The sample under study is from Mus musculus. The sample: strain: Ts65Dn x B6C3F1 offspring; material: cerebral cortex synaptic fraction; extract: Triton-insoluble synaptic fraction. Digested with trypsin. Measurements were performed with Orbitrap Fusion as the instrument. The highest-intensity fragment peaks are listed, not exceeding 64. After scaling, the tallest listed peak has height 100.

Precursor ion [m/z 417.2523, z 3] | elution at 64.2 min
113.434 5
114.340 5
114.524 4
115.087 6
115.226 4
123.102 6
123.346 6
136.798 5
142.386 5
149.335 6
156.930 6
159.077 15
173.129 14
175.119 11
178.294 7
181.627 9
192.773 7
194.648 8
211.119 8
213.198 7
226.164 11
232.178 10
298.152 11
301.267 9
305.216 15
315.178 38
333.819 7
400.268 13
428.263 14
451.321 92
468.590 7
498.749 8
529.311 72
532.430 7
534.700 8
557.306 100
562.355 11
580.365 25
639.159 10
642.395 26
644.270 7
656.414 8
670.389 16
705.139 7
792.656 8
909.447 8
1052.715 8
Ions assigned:
| m/z | ion |
|---|---|
| 159.077 | b2 |
| 226.164 | y1^2+ |
| 298.152 | b3-17 |
| 305.216 | tag ion |
| 315.178 | b3 |
| 400.268 | a4 |
| 428.263 | b4 |
| 451.321 | y1 |
| 529.311 | a5 |
| 557.306 | b5 |
| 562.355 | y2-18 |
| 580.365 | y2 |
| 642.395 | a6 |
| 670.389 | b6 |
Candidates:
1) SARLELEK(tmtpro) - near certain, 99%
Mods: a TMTpro tag on K8
Molecular formula: C48[13C]7H97N13[15N]2O17
Intensity explained: 66%
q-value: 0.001
Taxon: Mus musculus
Neutral mass: 1248.735 Da
Residues the ladder does not order: S1-A2